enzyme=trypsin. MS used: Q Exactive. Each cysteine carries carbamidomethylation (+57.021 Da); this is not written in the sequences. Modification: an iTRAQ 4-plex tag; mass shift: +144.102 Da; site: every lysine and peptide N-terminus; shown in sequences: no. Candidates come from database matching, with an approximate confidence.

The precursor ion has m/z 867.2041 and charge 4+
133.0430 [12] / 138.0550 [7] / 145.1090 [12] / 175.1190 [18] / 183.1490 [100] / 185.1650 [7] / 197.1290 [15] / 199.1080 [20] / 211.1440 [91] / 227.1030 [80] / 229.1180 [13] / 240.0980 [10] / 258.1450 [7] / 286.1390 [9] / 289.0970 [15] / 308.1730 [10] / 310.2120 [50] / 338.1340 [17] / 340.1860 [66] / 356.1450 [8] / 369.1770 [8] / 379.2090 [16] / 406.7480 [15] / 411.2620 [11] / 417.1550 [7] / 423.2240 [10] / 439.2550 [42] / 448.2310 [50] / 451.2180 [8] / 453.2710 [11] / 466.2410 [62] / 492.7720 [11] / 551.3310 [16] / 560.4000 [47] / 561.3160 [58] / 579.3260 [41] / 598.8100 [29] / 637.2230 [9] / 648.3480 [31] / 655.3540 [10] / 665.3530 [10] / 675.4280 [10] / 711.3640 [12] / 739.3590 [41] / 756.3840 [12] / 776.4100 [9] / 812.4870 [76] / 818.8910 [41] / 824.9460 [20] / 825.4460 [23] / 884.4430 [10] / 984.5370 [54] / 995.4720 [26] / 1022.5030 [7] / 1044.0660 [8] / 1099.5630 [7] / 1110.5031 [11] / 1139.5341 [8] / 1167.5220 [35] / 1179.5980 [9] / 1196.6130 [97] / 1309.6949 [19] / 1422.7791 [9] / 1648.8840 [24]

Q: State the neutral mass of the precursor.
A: It is 3464.787 Da, since (m/z − 1.00728) × 4 gives that value.

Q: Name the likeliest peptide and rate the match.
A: {"YASICQQN[+0.9840]GIVPIVEPEILPDGDHDLKR": 0.98}

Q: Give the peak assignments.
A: [(183.1490, "internal-PI-CO"), (1196.6130, "y9"), (211.1440, "internal-PI"), (227.1030, "internal-EP"), (812.4870, "y5"), (340.1860, "internal-PEI"), (466.2410, "b3"), (561.3160, "b4-H2O"), (984.5370, "y7"), (448.2310, "b3-H2O"), (310.2120, "internal-IVP"), (560.4000, "y3"), (439.2550, "internal-PIVE"), (579.3260, "b4"), (739.3590, "b5"), (1167.5220, "b9"), (598.8100, "y9 2+"), (995.4720, "b7"), (1648.8840, "y13"), (825.4460, "y13 2+ iso1"), (824.9460, "y13 2+"), (199.1080, "internal-EP-CO"), (1309.6949, "y10"), (175.1190, "y1"), (338.1340, "internal-EPE-H2O"), (379.2090, "b2"), (551.3310, "a4"), (406.7480, "y5 2+"), (289.0970, "internal-CQ"), (197.1290, "internal-VP"), (229.1180, "internal-VE"), (133.0430, "imm. C(cam)"), (711.3640, "a5"), (145.1090, "tag ion"), (492.7720, "y7 2+"), (453.2710, "internal-PEIL"), (1110.5031, "b8"), (665.3530, "internal-PIVEPE"), (655.3540, "y10 2+"), (308.1730, "b1"), (675.4280, "y4"), (1422.7791, "y11"), (1179.5980, "y9-NH3"), (286.1390, "internal-N[+0.9840]GI"), (637.2230, "internal-PDGDHD"), (776.4100, "y12 2+"), (356.1450, "internal-EPE"), (1044.0660, "y17 2+"), (1139.5341, "a9"), (1099.5630, "y8"), (417.1550, "internal-CQQ")]

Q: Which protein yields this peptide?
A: Fructose-bisphosphate aldolase C (Aldoc, P05063), residues 174 to 201; it is shared, with other genes numbering 1.

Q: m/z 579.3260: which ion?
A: At m/z 579.3260 the ion is b4, which denotes the first 4 residues (YASI), charge 1+.

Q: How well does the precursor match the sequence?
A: Calculated m/z 867.2036 implies an error of +0.6 ppm.